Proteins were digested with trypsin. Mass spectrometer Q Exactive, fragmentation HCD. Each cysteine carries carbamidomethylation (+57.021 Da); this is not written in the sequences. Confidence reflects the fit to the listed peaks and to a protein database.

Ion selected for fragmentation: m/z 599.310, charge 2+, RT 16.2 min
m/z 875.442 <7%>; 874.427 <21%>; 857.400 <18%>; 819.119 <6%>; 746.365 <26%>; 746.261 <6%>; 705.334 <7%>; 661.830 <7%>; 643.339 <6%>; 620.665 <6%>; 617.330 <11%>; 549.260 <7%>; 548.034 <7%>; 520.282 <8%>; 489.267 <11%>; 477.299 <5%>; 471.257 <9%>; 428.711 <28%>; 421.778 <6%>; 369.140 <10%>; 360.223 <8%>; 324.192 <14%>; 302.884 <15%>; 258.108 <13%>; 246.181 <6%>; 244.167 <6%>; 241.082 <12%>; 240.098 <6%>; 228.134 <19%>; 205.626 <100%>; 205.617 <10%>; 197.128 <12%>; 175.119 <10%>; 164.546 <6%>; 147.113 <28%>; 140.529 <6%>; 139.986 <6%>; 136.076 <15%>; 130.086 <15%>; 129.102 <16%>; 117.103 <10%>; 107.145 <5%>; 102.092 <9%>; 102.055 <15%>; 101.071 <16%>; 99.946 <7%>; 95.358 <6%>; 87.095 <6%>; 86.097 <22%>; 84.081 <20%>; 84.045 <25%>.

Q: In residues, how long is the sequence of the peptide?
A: Number of residues: 10.

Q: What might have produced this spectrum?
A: [Gln->pyro-Glu]-QLVQEQENVK
Chance of being right: 99%

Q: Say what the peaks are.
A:
y1 147.113
y2 246.181
y3 360.223
y4 489.267
y5 617.330
y6 746.365
y7 874.427
b3 324.192
y1-H2O 129.102
y1-NH3 130.086
y4-H2O 471.257
y7-NH3 857.400
y7-H2O++ 428.711
a1 84.045
a2 197.128
Imm-K-NH3 84.081
Imm-L/I 86.097
Imm-Q 101.071
Imm-E 102.055

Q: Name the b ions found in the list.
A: b3.